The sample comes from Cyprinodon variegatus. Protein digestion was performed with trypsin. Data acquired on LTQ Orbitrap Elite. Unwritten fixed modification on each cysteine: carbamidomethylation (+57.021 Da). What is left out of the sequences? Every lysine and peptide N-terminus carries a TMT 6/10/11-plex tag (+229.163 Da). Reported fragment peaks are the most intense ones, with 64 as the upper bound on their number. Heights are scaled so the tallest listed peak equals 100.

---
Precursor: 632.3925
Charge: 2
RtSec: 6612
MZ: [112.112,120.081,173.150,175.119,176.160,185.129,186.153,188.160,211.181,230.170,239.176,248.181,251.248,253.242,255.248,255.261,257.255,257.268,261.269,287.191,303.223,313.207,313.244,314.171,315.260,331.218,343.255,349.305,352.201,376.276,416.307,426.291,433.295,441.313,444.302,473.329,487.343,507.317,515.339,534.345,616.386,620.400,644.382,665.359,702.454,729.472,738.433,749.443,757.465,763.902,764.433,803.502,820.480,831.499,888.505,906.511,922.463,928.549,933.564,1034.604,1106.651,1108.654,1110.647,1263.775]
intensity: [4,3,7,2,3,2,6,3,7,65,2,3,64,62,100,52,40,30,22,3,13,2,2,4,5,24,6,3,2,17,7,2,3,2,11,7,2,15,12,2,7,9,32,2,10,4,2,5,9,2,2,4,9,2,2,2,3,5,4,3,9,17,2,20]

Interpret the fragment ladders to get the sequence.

Precursor m/z 632.3925, charge 2+, neutral mass 1262.770 Da.

y ladder, read from the C-terminal end, beginning with water plus a proton (19.018):
y1 376.276: +357.258 = K(+229.16)
y2 507.317: +131.041 = M
y3 620.400: +113.083 = L/I
y4 749.443: +129.043 = E
y5 820.480: +71.037 = A
y6 933.564: +113.084 = L/I
Difference between MH+ and the last y ion: 330.21 = T with the terminal +229.16

b series, read from the N-terminus, beginning at a proton (1.007):
b1 331.218: +330.211 = T with the terminal +229.16
b2 444.302: +113.084 = L/I
b3 515.339: +71.037 = A
b4 644.382: +129.043 = E
b5 757.465: +113.083 = L/I
b6 888.505: +131.040 = M
From the last b ion to the whole peptide (MH+, less water): 357.26 = K(+229.16)

With a calculated mass of 1262.767 Da, TIAEIMK is the matched peptide. The masses do not tell L from I, so that choice is not read from the ladders.

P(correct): 0.99
Labelled peaks: [(230.17, "cleaved tag"), (303.22, "a1"), (314.17, "internal IAE"), (331.22, "b1"), (376.28, "y1"), (416.31, "a2"), (426.29, "b2-18"), (444.30, "b2"), (487.34, "a3"), (507.32, "y2"), (515.34, "b3"), (616.39, "a4"), (620.40, "y3"), (644.38, "b4"), (729.47, "a5"), (749.44, "y4"), (757.47, "b5"), (820.48, "y5"), (888.51, "b6"), (933.56, "y6"), (1263.78, "parent")]